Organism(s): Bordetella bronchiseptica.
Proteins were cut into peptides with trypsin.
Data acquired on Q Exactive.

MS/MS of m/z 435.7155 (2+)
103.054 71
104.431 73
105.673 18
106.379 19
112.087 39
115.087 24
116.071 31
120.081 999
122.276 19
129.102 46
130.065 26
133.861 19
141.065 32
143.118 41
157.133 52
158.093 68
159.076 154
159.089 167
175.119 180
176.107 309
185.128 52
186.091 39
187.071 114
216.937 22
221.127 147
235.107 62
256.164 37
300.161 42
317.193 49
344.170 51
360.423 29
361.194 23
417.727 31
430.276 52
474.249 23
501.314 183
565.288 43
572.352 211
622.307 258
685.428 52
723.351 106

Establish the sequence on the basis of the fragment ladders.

Precursor record: m/z 435.7155 | charge 2+ | neutral mass 869.416 Da.

Take water plus a proton (19.018) as the start and read the y series from the C-terminus:
y1 175.119: +156.101 = R
y2 361.194: +186.075 = W
y4 565.288: +204.094 = a gap that fits F + G (order open)
y5 622.307: +57.019 = G
y6 723.351: +101.044 = T
MH+ minus the last y ion: 147.07 = F

The steps fix FTG[204.094]WR, where a mass stands for residues that they leave open.

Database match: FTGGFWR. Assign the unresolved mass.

GF accounts for the 204.094 gap (calc. 204.090).
Its calculated mass is 869.418 Da, and the precursor gives 869.416.

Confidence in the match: 99%
Matched peaks:
112.087  imm R-NH3
120.081  imm F
141.065  internal TG-H2O
158.093  y_1-NH3
159.076  internal TG
159.089  imm W
175.119  y_1
221.127  a_2
344.170  y_2-NH3
361.194  y_2
565.288  y_4
622.307  y_5
723.351  y_6
Another precursor seems to contribute: DALAALAAR, 2+, precursor 436.25. Ions: b_2 187.071, y_3 317.193, y_4 430.276, y_5 501.314, y_6 572.352, y_7 685.428